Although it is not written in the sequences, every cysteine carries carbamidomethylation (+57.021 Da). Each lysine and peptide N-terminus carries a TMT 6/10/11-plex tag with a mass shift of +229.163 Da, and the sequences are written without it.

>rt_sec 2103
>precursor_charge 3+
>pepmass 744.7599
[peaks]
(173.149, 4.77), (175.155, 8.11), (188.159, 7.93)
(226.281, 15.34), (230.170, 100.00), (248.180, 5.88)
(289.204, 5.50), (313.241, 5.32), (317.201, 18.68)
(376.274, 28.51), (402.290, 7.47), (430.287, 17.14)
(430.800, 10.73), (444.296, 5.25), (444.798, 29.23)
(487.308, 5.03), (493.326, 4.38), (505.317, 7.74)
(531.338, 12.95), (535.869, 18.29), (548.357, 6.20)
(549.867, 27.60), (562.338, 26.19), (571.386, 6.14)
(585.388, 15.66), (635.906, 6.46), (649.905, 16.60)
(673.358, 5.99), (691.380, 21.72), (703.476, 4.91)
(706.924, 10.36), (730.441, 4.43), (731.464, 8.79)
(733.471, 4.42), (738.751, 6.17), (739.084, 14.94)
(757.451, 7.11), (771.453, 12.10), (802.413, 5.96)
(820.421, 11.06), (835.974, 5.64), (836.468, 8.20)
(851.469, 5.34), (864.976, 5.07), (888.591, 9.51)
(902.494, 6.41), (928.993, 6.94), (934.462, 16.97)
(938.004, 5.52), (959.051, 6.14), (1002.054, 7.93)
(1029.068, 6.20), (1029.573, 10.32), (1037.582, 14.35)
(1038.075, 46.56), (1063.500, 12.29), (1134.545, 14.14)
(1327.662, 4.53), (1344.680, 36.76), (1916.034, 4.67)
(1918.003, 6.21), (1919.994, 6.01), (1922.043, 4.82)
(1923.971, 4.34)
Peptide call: SLTKPLAENEEGEK (99%)
Modifications: only the fixed ones | Bond coverage: 13 of 13 | Source protein: Protein FAM114A2 (FAM114A2, Q9NRY5) | Residues: 343-356 | Taxon: Homo sapiens
Peak assignments:
230.170 cleaved tag
289.204 a1
317.201 b1
376.274 y1
402.290 a2
430.287 b2
444.798 b4²⁺
487.308 y2-H2O
493.326 b5²⁺
505.317 y2
531.338 b3
549.867 b6²⁺
562.338 y3
585.388 b7²⁺
649.905 b8²⁺
691.380 y4
706.924 b9²⁺
738.751 prec-H2O³⁺
739.084 prec-NH3³⁺
771.453 b10²⁺
802.413 y5-H2O
820.421 y5
835.974 b11²⁺
836.468 b11²⁺ isotope
851.469 y11²⁺
888.591 b4
928.993 b13²⁺
934.462 y6
1063.500 y7
1134.545 y8
1327.662 y10-NH3
1344.680 y10

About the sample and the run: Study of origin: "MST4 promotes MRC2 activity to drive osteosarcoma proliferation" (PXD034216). Organism of origin: Homo sapiens. Recorded for this sample: strain: SaOS-2; material: osteosarcoma cells; tmt mix: MST4 overexpression and empty vector control, three replicates each. enzyme=trypsin. For these measurements the instrument was Orbitrap Fusion and fragmentation was done by HCD.